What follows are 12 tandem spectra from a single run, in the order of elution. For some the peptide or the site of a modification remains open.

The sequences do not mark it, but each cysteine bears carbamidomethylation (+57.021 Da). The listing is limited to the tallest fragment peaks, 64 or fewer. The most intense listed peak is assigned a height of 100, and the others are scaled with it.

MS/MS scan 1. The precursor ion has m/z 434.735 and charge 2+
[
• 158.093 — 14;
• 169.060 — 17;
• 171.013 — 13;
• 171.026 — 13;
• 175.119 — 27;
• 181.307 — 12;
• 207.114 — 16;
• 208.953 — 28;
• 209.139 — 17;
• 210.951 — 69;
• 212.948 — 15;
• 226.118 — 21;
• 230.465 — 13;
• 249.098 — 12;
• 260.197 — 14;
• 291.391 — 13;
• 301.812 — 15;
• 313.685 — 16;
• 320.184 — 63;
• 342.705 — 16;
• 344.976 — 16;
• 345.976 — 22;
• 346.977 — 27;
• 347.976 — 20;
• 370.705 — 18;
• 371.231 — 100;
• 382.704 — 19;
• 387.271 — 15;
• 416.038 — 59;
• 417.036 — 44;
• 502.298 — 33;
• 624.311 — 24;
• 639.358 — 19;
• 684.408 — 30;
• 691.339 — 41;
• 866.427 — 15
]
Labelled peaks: 175.119 y1 +R; 387.271 y3 +VI; 502.298 y4 +D; 639.358 y5 +H; 320.184 y5²⁺; 370.705 y6²⁺ +T; 158.093 y1-NH3
Interpretation: GATHDVIR
Confidence: fairly high

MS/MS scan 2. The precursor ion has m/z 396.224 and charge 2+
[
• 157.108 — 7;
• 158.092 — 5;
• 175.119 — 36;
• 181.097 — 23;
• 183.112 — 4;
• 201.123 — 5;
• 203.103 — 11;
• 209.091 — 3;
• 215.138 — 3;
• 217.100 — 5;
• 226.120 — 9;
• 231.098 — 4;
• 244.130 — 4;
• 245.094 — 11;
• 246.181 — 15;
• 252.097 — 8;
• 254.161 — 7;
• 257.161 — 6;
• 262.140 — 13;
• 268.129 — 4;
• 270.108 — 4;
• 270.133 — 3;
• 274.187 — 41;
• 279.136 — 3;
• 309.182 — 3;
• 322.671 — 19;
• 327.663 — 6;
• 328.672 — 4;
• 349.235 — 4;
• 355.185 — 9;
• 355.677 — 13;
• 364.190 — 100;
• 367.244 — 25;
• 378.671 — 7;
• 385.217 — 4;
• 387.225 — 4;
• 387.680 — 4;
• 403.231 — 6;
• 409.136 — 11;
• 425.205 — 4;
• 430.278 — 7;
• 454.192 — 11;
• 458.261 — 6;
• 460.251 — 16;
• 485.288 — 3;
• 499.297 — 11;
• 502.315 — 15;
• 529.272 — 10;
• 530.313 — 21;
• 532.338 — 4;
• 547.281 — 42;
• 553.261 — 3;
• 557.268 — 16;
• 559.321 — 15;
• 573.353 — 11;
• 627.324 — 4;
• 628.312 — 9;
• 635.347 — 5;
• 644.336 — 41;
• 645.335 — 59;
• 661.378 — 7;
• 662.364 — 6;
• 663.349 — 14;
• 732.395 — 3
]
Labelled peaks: no assignments
Interpretation: no peptide assigned

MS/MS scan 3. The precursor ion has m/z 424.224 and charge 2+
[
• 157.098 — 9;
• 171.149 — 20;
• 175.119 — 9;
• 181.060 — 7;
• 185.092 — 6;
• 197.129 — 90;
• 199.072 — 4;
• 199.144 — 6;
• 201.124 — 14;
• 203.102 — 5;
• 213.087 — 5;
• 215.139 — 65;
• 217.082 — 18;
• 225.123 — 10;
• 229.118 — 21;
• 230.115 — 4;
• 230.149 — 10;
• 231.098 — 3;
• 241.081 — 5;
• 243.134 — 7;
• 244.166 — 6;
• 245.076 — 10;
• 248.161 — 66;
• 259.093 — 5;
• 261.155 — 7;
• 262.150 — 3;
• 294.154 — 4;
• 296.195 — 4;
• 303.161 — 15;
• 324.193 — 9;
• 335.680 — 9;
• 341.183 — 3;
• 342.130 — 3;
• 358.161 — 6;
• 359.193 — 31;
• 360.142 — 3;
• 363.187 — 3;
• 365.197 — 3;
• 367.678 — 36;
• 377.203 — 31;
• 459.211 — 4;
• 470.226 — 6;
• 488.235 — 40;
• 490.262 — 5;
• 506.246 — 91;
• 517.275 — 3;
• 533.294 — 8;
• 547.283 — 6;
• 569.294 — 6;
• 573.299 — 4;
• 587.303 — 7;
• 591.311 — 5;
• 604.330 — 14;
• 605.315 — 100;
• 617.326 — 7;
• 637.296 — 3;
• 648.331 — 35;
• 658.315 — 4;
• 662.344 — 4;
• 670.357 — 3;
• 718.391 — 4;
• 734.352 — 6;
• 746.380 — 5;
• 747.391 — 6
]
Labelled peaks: 248.161 y2 +TK; 377.203 y3 +E; 506.246 y4 +E; 605.315 y5 +V; 303.161 y5²⁺; 243.134 b2 +EI; 230.149 y2-H2O; 359.193 y3-H2O; 488.235 y4-H2O; 587.303 y5-H2O; 294.154 y5-H2O²⁺; 225.123 b2-H2O; 324.193 b3-H2O; 215.139 a2; 201.124 int. VE-CO; 203.102 int. ET-CO; 213.087 int. ET-H2O; 229.118 int. VE; 231.098 int. ET; 241.081 int. EE-H2O; 259.093 int. EE; 342.130 int. EET-H2O; 358.161 int. VEE; 360.142 int. EET; 459.211 int. VEET
Interpretation: EIVEETK
Confidence: fairly high

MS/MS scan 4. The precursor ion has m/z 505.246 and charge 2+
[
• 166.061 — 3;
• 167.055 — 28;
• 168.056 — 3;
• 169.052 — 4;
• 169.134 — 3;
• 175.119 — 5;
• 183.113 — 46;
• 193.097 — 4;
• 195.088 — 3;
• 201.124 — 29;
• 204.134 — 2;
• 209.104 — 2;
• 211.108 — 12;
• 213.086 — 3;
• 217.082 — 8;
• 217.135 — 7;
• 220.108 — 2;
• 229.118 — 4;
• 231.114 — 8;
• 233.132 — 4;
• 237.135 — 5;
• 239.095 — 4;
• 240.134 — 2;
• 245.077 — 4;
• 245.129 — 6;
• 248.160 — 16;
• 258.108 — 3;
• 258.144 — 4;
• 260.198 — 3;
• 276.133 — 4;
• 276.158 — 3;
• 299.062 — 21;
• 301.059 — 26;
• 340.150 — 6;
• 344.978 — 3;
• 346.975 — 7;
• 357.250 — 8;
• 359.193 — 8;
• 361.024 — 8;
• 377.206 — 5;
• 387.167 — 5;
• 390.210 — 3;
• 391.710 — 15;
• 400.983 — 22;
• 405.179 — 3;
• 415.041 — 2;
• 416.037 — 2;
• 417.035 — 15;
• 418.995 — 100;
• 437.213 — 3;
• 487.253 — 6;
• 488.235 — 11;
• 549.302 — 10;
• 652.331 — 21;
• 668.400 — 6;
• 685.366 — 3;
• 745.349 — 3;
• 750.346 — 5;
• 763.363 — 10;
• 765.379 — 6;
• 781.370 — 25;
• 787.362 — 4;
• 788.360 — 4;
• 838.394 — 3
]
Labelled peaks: 248.160 y2 +TK; 377.206 y3 +E; 652.331 y5 +FQ; 781.370 y6 +E; 229.118 b2 +EV; 359.193 y3-H2O; 487.253 y4-H2O; 488.235 y4-NH3; 763.363 y6-H2O; 211.108 b2-H2O; 340.150 b3-H2O; 201.124 a2; 387.167 int. EFQ-H2O; 405.179 int. EFQ
Interpretation: EVEFQETK
Confidence: medium

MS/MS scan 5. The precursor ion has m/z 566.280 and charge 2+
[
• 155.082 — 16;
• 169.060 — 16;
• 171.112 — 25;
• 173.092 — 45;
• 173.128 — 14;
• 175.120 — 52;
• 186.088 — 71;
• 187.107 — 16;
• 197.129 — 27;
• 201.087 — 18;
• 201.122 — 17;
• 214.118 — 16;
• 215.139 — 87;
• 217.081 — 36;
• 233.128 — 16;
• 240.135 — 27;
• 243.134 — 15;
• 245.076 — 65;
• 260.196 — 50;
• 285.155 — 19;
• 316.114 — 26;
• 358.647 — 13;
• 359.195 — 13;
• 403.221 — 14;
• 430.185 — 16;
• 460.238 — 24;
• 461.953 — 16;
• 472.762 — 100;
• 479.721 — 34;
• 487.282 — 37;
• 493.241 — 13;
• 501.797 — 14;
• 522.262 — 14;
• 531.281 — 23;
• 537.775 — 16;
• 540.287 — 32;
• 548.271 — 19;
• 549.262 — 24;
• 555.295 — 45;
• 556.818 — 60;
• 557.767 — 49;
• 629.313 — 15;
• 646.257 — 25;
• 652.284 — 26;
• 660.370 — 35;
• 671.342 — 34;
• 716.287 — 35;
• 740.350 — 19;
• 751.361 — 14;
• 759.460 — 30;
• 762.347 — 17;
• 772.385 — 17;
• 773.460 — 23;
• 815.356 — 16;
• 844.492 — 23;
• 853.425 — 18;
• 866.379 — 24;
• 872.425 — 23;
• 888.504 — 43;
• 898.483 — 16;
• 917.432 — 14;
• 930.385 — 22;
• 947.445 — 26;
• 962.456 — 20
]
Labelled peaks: no assignments
Interpretation: not identified

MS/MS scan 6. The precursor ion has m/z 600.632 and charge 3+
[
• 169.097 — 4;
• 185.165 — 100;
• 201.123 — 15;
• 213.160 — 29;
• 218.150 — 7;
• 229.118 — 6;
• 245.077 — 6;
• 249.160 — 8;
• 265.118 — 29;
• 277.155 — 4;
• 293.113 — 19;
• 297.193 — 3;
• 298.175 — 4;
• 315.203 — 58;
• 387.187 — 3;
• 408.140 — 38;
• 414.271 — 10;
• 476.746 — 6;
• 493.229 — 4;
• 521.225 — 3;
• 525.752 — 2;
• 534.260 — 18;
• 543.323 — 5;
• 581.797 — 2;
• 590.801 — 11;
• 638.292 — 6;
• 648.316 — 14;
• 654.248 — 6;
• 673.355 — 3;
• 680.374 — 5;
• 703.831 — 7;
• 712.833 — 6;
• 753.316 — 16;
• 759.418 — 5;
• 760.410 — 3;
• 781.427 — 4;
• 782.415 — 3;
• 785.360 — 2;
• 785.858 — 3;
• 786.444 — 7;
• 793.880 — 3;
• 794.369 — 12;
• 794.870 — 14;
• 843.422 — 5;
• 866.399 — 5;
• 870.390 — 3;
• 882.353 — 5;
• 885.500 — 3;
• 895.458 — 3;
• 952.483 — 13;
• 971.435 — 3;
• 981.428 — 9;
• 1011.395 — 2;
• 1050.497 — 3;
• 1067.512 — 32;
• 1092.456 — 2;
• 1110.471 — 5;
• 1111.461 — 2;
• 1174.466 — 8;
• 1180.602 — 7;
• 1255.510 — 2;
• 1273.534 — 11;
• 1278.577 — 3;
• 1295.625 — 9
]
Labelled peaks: no assignments
Interpretation: none found

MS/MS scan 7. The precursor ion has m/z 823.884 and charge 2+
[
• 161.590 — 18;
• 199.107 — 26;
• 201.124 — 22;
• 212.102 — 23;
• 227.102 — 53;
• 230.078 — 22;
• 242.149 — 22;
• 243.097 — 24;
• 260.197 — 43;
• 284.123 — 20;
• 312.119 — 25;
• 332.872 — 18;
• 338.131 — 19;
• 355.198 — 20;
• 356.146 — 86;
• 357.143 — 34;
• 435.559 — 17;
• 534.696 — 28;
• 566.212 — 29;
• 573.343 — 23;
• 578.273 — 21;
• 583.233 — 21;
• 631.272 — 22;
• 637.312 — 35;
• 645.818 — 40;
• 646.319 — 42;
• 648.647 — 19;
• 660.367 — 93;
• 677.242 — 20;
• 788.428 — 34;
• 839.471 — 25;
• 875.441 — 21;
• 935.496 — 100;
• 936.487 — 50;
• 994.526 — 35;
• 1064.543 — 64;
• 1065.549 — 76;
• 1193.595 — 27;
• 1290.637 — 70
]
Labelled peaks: no assignments
Interpretation: no reliable match

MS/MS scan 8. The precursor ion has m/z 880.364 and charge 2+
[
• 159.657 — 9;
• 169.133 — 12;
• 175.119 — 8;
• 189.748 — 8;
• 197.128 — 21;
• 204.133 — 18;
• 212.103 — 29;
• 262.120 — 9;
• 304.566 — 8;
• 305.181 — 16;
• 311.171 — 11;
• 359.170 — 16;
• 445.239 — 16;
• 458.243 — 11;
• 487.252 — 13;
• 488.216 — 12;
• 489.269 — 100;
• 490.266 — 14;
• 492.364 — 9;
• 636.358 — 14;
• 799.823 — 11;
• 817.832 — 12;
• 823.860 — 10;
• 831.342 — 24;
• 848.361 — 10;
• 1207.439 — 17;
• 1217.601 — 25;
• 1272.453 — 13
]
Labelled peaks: no assignments
Interpretation: unassigned

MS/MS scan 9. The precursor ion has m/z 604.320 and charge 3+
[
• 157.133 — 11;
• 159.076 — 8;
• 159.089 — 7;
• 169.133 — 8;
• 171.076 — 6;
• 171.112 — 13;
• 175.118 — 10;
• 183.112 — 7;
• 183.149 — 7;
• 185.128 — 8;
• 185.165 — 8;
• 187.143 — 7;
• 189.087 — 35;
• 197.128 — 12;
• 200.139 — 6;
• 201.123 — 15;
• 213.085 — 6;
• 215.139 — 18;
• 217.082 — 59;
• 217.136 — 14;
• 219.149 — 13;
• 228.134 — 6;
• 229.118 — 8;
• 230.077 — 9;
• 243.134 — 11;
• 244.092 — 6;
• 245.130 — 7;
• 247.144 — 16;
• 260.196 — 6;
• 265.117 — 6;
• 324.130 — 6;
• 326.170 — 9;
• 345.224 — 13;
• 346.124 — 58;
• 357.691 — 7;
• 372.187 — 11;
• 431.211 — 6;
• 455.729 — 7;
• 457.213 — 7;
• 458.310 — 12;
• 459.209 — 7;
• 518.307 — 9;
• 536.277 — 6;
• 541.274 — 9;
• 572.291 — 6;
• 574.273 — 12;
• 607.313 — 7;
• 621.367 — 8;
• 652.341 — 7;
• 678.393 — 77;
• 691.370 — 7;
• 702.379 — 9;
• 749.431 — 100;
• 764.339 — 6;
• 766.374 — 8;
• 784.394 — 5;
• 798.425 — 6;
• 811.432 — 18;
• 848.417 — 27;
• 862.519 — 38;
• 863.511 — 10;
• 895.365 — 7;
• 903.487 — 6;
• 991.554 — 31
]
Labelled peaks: no assignments
Interpretation: no peptide assigned

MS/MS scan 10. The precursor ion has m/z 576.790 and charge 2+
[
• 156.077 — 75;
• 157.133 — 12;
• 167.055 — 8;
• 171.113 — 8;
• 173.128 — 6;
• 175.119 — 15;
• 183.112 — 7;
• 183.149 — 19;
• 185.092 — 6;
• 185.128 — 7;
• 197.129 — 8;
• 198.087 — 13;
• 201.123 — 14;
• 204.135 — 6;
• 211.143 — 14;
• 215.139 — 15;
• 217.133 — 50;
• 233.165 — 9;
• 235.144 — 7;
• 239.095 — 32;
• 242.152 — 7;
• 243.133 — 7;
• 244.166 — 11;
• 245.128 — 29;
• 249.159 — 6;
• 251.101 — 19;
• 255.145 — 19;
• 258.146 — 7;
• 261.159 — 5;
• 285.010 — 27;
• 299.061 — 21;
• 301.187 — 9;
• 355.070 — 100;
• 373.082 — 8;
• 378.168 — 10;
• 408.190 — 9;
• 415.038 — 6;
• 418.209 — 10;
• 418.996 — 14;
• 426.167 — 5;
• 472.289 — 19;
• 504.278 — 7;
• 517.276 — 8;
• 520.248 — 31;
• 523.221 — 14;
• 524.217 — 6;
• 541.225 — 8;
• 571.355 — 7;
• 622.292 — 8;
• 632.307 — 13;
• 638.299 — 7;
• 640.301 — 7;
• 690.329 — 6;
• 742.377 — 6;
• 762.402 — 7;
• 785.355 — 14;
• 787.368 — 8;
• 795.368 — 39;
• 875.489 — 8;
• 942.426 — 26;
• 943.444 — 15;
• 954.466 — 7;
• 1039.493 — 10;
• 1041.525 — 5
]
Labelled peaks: no assignments
Interpretation: no confident match

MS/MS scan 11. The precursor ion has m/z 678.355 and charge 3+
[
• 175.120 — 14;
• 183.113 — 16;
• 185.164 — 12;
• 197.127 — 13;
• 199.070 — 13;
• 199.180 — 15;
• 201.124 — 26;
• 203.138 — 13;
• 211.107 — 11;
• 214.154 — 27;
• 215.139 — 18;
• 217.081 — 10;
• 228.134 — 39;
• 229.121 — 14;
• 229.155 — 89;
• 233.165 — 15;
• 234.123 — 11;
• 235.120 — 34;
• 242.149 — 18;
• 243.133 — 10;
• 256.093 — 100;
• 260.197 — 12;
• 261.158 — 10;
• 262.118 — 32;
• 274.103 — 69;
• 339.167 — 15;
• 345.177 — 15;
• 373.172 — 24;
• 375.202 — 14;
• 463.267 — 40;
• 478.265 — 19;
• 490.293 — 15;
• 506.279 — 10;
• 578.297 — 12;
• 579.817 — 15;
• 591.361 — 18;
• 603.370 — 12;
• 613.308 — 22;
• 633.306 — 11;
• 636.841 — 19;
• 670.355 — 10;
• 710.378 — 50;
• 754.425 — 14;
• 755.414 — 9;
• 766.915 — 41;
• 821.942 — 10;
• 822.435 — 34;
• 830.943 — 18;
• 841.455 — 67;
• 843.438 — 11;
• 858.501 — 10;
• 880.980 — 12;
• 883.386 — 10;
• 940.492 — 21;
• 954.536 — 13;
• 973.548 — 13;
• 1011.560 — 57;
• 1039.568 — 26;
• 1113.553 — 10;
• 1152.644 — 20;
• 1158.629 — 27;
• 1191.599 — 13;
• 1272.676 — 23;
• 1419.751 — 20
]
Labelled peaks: no assignments
Interpretation: no peptide assigned

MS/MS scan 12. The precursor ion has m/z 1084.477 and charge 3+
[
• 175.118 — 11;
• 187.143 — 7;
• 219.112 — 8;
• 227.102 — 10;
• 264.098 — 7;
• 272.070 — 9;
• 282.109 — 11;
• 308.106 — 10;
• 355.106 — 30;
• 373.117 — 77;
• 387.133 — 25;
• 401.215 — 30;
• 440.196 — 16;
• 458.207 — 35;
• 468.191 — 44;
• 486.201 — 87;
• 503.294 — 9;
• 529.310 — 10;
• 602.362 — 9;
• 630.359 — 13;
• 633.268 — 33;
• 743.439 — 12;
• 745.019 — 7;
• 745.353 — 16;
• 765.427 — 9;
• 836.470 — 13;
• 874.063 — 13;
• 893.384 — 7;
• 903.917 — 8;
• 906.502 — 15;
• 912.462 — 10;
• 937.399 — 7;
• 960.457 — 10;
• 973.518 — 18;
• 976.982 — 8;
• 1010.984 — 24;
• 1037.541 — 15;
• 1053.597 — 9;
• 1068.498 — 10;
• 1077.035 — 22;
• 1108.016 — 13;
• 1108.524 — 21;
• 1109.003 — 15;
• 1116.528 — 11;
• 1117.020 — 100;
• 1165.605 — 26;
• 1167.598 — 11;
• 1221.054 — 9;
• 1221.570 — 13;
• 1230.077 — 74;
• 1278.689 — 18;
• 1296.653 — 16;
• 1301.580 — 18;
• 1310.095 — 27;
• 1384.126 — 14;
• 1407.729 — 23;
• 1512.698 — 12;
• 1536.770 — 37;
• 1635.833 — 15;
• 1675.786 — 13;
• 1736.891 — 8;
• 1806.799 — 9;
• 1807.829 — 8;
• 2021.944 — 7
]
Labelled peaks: no assignments
Interpretation: unassigned

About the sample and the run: Taxon: Aquifex aeolicus. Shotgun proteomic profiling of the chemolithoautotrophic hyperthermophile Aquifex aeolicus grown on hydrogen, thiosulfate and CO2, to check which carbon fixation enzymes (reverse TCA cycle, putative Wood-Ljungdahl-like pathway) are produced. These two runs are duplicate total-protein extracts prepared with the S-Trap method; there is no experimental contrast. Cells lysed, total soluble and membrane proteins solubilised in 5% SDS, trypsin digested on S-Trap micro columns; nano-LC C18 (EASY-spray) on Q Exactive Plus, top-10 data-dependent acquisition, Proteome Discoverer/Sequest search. Protease for the digest: trypsin. The peptide ions were fragmented by HCD.